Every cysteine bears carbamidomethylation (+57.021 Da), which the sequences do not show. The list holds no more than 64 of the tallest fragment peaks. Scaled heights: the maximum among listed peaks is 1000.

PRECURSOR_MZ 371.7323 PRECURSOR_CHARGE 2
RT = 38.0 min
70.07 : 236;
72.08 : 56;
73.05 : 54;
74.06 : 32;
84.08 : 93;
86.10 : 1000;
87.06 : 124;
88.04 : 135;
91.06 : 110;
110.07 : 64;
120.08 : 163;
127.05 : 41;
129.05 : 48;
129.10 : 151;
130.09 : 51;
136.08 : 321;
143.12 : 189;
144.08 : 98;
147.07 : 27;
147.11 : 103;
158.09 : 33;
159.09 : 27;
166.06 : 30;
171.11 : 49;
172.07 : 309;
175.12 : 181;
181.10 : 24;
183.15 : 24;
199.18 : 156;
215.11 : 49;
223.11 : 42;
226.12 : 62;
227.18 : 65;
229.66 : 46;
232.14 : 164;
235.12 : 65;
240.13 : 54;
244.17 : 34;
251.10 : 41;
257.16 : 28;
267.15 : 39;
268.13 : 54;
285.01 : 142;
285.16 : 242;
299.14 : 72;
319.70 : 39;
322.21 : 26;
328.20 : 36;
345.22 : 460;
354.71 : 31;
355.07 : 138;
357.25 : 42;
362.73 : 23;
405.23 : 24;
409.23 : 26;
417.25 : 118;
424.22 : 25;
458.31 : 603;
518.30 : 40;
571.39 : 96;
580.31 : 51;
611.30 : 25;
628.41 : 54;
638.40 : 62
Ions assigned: 86.10 = imm. L/I, 87.06 = a1, 143.12 = int(GL-28), 144.08 = a2, 158.09 = y1-17, 171.11 = int(GL), 172.07 = b2, 175.12 = y1, 199.18 = int(LI-28), 215.11 = y2-17, 227.18 = int(LI), 229.66 = y4^2+, 232.14 = y2, 257.16 = a3, 267.15 = b3-18, 268.13 = b3-17, 285.16 = b3, 328.20 = y3-17, 345.22 = y3, 362.73 = p-18^2+, 458.31 = y4, 571.39 = y5, 628.41 = y6
Possible identities:
  NGLIIGR, probability 0.99
Formula: C32H59N11O9 | Share of listed intensity explained: 58% | Backbone bonds with an ion: 6 of 6 | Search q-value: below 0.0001 | Order not fixed by the main ion series: none

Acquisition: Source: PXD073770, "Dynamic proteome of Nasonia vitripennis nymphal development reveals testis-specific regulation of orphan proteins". Biological source: Nasonia vitripennis. The enzyme used for digestion was trypsin. The mass spectrometer used for acquisition was Q Exactive HF.